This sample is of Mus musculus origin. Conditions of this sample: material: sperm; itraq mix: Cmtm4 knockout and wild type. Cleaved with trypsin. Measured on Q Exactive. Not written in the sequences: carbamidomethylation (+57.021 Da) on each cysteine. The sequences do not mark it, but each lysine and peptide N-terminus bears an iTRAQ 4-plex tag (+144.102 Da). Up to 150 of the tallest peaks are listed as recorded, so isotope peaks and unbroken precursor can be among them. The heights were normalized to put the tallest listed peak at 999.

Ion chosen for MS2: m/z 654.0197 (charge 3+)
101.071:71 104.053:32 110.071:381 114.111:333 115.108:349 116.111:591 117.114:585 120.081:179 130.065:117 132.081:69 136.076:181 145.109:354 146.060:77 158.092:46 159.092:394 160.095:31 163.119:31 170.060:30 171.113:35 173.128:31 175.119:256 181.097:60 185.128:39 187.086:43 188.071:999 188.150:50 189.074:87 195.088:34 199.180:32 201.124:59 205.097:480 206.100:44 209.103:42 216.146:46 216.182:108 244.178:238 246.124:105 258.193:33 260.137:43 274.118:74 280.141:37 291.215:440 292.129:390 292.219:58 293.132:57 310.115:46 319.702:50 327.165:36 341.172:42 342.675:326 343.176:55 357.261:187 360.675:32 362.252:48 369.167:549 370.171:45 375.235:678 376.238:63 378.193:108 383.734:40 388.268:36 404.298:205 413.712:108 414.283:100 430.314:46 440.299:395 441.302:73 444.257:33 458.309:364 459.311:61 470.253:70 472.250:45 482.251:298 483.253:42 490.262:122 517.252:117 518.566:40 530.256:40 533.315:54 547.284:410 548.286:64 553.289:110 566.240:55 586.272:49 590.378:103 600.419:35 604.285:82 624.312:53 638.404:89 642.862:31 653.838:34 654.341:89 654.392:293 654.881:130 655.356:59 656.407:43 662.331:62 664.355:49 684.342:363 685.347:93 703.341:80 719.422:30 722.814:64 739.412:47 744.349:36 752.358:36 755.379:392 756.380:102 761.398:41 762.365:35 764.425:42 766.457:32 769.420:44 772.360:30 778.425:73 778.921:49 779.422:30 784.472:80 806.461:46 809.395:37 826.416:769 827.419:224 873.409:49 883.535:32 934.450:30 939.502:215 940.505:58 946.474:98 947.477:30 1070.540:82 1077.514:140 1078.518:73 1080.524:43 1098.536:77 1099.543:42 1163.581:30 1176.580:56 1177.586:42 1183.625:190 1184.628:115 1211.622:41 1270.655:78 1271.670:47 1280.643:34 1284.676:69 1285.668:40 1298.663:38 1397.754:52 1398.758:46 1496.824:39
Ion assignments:
ion	m/z
reporter	116.111
reporter	117.114
y1	205.097
b3-H2O	440.299
imm. W	159.092
y2	292.129
b3	458.309
whole tag	145.109
reporter	115.108
reporter	114.111
b1	244.178
b2	357.261
y9	1077.514
a1	216.182
y8	946.474
b5-H2O	638.404
y12 2+	703.341
b6	784.472
y2-H2O	274.118
y9 13C	1078.518
b3-H2O 13C	441.302
b13 2+	778.425
imm. Q	101.071
b3 13C	459.311
y2 13C	293.132
y10	1176.580
b13 2+ 13C	778.921
a3	430.314
y1 13C	206.100
b13-H2O 2+	769.420
y1-H2O	187.086
b5	656.407
y10 13C	1177.586
y9-H2O 2+	530.256
internal PTQ	327.165
imm. M	104.053
b6-H2O	766.457
b7	883.535
b10 2+	642.862
imm. W 13C	160.095
b13 2+ 13C2	779.422
y8 13C	947.477
Leading candidate: VLTPTQVMNRPSSISW, probability 99%
Mods: only the fixed ones; Theoretical neutral mass: 1959.0370 Da; Error: +0.2 ppm; Matched intensity: 34%; Bonds covered: 12 of 15; Source protein: Phosphatidylethanolamine-binding protein 1 (Pebp1, P70296); Location: 40-55; Species: Mus musculus; Precursor neutral mass: 1959.037 Da; Peptide ends: one end was not made by the enzyme; Order taken from the database: N9-R10, P11-S13